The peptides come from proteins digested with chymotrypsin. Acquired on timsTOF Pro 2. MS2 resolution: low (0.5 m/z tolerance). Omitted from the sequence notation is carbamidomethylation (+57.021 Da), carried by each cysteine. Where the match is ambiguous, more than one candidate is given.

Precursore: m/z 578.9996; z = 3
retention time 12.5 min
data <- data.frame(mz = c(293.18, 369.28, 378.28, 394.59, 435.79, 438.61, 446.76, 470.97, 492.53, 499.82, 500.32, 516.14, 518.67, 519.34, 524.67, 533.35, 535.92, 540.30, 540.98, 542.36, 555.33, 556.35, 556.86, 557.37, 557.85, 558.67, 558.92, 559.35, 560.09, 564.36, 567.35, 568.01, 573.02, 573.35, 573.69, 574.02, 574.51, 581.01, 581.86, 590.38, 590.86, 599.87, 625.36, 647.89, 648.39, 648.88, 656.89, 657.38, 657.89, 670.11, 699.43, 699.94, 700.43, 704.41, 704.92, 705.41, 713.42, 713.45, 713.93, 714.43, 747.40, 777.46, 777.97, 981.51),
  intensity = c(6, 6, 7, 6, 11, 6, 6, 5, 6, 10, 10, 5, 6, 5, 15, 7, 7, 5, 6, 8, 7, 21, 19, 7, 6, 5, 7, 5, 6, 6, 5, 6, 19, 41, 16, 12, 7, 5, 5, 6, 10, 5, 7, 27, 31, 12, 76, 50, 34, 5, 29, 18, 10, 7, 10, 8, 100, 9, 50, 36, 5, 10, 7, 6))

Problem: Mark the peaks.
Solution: 435.79 b7++, 499.82 b8++ +Q, 556.35 b9++ +I, 599.87 b10++ +S, 656.89 b11++ +N, 713.42 b12++ +I, 777.46 b13++ +K, 293.18 y2-NH3, 519.34 y4-H2O, 590.86 b10-H2O++, 647.89 b11-H2O++, 573.35 p-H2O+++

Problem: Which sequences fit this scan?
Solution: RIKKTQDQISNIKY
Est. probability: 99%

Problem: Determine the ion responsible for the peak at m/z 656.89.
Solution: m/z 656.89 is assigned as b11++, that is, the first 11 residues (RIKKTQDQISN), charge 2+.

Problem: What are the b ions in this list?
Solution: b7, b8, b9, b10, b11, b12 and b13.